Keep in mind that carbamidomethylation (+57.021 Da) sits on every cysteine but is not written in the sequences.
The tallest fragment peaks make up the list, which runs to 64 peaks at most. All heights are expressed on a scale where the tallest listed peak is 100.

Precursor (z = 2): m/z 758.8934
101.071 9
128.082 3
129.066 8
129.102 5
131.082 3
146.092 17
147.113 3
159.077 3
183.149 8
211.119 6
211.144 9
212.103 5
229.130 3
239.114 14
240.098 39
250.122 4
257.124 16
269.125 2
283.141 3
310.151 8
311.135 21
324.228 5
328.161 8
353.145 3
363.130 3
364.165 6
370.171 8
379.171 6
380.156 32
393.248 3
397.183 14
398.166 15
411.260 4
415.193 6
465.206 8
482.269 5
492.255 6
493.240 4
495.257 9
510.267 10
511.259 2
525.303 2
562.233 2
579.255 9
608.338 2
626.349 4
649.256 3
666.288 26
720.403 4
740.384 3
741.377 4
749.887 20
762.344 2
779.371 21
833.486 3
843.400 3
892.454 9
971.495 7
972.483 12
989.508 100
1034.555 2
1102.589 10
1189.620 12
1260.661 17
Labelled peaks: 989.51: y8; 311.14: b3-NH3; 749.89: precursor-H2O²⁺; 398.17: b4-NH3; 397.18: b4-H2O; 972.48: y8-NH3; 1189.62: y10; 510.27: b5-H2O; 1102.59: y9; 495.26: y8²⁺; 328.16: b3; 310.15: b3-H2O; 971.50: y8-H2O; 415.19: b4; 129.10: y1-H2O; 147.11: y1; 843.40: y7-H2O
Proposed peptide: NVNSLKEDEELVK - 0.90
Modified residues: none
Theoretical neutral mass: 1515.7781 Da
Error: -3.8 ppm
Intensity explained: 42%
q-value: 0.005
Source protein: ATP-binding cassette sub-family C member 2 (ABCC2, Q92887)
Position in protein: 935-947
Precursor neutral mass: 1515.772 Da
Stretches of unproven order: N1-N3, K6-V12

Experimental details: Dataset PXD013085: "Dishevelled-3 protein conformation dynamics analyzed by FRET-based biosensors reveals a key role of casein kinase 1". The material is from Homo sapiens. Recorded for this sample: strain: HEK293; material: immunoprecipitated FLAG-DVL3 gel band from cells; genotype: FLAG-DVL3 overexpression; extract: TiO2 phosphopeptide enrichment; method: nanoLC-MS/MS DDA HCD, 65 min gradient. Digestion of the proteins employed trypsin. Fragmentation mode: HCD.